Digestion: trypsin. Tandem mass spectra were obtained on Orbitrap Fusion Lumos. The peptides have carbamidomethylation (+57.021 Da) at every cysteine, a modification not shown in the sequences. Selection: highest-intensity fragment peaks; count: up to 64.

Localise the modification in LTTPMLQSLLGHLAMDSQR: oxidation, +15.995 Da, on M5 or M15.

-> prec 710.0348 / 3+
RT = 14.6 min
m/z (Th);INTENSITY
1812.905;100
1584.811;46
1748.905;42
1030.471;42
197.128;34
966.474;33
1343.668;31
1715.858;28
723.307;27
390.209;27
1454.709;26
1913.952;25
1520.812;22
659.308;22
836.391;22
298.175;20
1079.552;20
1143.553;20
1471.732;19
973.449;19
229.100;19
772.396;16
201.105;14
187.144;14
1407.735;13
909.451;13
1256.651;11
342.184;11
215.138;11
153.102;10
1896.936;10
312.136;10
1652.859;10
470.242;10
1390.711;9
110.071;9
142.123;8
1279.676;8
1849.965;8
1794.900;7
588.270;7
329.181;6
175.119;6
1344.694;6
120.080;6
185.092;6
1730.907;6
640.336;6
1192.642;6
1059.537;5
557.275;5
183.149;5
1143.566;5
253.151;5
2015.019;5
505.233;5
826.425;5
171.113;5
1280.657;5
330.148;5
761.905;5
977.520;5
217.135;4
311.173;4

It is M15, and not M5, that fits y9 at 1030.471, y12 at 1343.668 and y14 at 1584.811. With the modification at M15, the peptide reads LTTPMLQSLLGHLAM[+15.9949]DSQR.

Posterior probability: 99%
Annotation: 1812.91 y16; 1584.81 y14; 1748.91 y16-CH4SO; 1030.47 y9; 197.13 b2-H2O; 966.47 y9-CH4SO; 1343.67 y12; 1715.86 y15; 723.31 y6; 390.21 y3; 1454.71 y13-NH3; 1913.95 y17; 1520.81 y14-CH4SO; 659.31 y6-CH4SO; 836.39 y7; 298.18 b3-H2O; 1079.55 y10-CH4SO; 1143.55 y10; 1471.73 y13; 973.45 y8; 229.10 int. PM; 772.40 y7-CH4SO; 201.11 int. PM-CO; 187.14 a2; 1407.74 y13-CH4SO; 909.45 y8-CH4SO; 342.18 int. PML; 215.14 b2; 1896.94 y17-NH3; 312.14 int. TPM-H2O; 470.24 int. PMLQ; 110.07 imm(H); 1279.68 y12-CH4SO; 1849.97 y17-CH4SO; 1794.90 y16-H2O; 588.27 y5-CH4SO; 329.18 int. LQS; 175.12 y1; 1192.64 y11-CH4SO; 557.28 int. PMLQS; 505.23 y4; 171.11 int. LG; 330.15 int. TPM; 311.17 int. LQS-H2O